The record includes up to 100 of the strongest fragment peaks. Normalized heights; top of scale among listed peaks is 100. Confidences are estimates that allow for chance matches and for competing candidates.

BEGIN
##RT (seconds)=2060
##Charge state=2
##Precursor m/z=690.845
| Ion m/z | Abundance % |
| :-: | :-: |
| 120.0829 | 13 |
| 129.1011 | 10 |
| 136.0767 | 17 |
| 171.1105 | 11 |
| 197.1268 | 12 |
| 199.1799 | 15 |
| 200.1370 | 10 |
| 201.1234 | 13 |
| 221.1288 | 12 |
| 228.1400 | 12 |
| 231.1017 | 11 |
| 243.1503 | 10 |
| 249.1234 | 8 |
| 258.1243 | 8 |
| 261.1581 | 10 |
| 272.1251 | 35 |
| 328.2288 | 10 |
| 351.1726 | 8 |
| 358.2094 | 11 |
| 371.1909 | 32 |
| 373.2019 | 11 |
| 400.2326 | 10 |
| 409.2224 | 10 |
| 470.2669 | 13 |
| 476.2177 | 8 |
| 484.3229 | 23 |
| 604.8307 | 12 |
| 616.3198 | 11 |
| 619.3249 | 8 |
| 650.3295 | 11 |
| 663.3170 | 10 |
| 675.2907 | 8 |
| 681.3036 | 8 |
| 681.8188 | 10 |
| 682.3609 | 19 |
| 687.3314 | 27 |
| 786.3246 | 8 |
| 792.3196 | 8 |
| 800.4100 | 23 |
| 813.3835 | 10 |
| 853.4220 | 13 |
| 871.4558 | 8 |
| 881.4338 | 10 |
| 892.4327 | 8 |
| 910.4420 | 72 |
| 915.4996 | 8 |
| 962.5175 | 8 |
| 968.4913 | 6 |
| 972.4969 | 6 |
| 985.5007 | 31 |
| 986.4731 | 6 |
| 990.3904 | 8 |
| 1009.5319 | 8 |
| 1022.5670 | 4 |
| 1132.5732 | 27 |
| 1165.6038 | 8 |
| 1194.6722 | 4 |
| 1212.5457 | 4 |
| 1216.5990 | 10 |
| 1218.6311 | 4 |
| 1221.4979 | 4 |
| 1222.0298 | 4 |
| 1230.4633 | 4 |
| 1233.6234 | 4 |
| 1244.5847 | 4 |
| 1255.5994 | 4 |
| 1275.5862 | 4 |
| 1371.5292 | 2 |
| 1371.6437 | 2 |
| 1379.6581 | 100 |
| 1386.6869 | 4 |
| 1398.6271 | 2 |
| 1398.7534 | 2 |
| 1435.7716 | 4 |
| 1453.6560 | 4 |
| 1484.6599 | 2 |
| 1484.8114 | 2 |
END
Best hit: FTFNALANEPEK (0.99)
Mods: none
Elemental formula: C63H93N15O20
Calculated monoisotopic mass: 1379.6721 Da
Intensity explained: 20%
Matched peaks: 120.0829 -> F immonium; 129.1011 -> y(1)-H2O; 221.1288 -> a(2); 249.1234 -> b(2); 373.2019 -> y(3); 687.3314 -> y(6); 800.4100 -> y(7); 871.4558 -> y(8); 985.5007 -> y(9); 1132.5732 -> y(10); 1216.5990 -> y(11)-NH3; 1233.6234 -> y(11)

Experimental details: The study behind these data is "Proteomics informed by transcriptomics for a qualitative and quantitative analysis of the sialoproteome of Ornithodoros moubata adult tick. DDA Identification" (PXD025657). Sample: Ornithodoros moubata. Sample details: material: saliva; time: adult. Peptides were produced with trypsin as the protease. Instrument for these spectra: TripleTOF 6600.